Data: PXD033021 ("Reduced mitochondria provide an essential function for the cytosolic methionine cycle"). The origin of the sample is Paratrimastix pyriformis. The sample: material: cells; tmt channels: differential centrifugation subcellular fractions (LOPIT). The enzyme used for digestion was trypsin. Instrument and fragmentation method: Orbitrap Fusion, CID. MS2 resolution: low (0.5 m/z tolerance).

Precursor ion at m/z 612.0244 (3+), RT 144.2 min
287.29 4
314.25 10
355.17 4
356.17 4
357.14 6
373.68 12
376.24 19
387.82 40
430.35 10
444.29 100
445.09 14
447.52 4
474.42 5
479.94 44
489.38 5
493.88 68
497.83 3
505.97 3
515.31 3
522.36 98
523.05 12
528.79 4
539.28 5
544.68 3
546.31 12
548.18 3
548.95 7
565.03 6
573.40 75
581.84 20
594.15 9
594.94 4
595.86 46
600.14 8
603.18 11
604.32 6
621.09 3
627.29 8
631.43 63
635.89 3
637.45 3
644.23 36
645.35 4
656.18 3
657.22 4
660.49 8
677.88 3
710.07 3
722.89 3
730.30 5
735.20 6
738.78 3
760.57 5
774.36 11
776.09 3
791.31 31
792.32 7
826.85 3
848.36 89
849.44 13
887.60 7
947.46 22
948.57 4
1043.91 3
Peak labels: 573.40: y5, 644.23: y6, 791.31: y7, 848.36: y8, 947.46: y9, 474.42: y9 2+, 677.88: y12 2+, 627.29: b3, 314.25: b3 2+, 774.36: b4, 387.82: b4 2+, 887.60: b5, 444.29: b5 2+, 493.88: b6 2+, 522.36: b7 2+, 595.86: b8 2+, 631.43: b9 2+, 645.35: y6 isotope, 792.32: y7 isotope, 849.44: y8 isotope, 948.57: y9 isotope
Ranking:
- (+229.16)-LHFFLVGFAPLTSR, high
Chemical formula: C87[13C]4H137N20[15N]O19
Calculated mass: 1833.0504 Da
Precursor mass error: +0.5 ppm
Intensity explained: 71%
Cleavages seen: 8 of 13
Measured neutral mass: 1833.051 Da
Residues whose order the peaks leave open: L1-H2, P10-R14